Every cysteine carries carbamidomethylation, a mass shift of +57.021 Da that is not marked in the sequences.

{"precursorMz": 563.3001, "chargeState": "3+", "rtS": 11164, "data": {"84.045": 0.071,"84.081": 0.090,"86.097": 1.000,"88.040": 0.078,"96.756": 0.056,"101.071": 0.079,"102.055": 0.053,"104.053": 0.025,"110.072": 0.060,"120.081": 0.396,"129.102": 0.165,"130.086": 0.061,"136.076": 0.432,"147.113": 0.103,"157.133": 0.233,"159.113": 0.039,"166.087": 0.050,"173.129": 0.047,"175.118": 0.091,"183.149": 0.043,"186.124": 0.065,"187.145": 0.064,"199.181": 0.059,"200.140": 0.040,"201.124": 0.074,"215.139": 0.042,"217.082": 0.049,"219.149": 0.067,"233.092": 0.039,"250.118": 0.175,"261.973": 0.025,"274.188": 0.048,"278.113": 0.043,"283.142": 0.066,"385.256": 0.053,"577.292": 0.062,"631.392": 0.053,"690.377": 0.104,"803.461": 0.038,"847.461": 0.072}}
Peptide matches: {"ATQLENDLILTTNNK": 0.90}
PTMs: none
Molecular formula: C71H122N20O27
Calculated mass: 1686.8788 Da
Share of listed intensity explained: 45%
Protein match: Tropomyosin (TRIADDRAFT_60383, B3S827)
Location: 148-162
Measured neutral mass: 1686.878 Da
What each peak is: imm(E-H2O) (84.05), imm(K-NH3) (84.08), imm(L/I) (86.10), imm(D) (88.04), imm(Q) (101.07), imm(E) (102.06), y1-H2O (129.10), y1-NH3 (130.09), y1 (147.11), b3-H2O (283.14), y5 (577.29), y6 (690.38), y7 (803.46)

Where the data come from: Organism of origin: Trichoplax sp. H2. Enzyme: trypsin. Note that the data were acquired on Q Exactive with HCD fragmentation.